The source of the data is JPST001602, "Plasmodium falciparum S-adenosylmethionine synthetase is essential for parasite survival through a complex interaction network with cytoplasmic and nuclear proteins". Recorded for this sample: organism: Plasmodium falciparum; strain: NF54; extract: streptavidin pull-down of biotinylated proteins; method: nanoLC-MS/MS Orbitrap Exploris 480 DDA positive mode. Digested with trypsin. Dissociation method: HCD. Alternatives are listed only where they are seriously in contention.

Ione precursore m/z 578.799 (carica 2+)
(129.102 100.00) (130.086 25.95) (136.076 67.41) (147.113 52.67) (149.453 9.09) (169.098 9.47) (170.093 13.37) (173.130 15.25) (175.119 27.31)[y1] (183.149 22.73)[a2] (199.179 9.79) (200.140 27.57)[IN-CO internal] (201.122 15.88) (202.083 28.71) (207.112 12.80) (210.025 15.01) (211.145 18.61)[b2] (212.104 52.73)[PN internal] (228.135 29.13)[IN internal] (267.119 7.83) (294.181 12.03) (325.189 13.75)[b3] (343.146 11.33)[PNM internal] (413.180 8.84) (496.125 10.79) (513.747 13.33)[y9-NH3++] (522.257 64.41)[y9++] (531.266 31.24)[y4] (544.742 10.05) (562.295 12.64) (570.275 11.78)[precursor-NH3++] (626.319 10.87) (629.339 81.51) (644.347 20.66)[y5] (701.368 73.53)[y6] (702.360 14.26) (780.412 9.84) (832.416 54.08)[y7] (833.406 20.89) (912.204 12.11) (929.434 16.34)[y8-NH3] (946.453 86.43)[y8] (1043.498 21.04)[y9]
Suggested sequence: LPNMGINNQR [secure, 99%]
Molecular formula: C47H81N17O15S; Monoisotopic mass: 1155.5819 Da; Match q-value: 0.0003